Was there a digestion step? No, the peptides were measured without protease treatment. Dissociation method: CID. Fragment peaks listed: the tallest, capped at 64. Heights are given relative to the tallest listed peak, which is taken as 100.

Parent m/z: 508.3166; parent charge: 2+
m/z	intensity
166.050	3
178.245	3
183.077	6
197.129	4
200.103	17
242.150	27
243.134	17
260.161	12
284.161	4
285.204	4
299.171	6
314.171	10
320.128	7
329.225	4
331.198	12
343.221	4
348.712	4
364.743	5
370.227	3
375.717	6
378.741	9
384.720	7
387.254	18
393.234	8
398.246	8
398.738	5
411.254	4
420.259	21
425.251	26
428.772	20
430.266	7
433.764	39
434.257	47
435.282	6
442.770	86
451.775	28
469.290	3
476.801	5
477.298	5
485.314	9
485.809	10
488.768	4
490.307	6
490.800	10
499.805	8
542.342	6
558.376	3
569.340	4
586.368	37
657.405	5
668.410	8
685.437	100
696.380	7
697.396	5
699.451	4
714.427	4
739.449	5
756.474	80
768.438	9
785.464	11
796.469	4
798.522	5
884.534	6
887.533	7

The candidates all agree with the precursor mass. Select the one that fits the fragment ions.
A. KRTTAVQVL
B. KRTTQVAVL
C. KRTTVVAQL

C (KRTTVVAQL).

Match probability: 0.99
Marked peaks: 260.161 -> y2+ +QL, 331.198 -> y3+ +A, 430.266 -> y4+ +V, 887.533 -> y8+, 285.204 -> b2+ +KR, 586.368 -> b5+ +TTV, 685.437 -> b6+ +V, 343.221 -> b6++, 756.474 -> b7+ +A, 378.741 -> b7++, 884.534 -> b8+ +Q, 442.770 -> b8++, 242.150 -> y2-H2O+, 243.134 -> y2-NH3+, 314.171 -> y3-NH3+, 469.290 -> b4-H2O+, 569.340 -> b5-NH3+, 668.410 -> b6-NH3+, 739.449 -> b7-NH3+, 370.227 -> b7-NH3++, 433.764 -> b8-H2O++, 434.257 -> b8-NH3++, 558.376 -> a5+, 499.805 -> precursor-NH3++, 200.103 -> internal-AQ, 299.171 -> internal-VAQ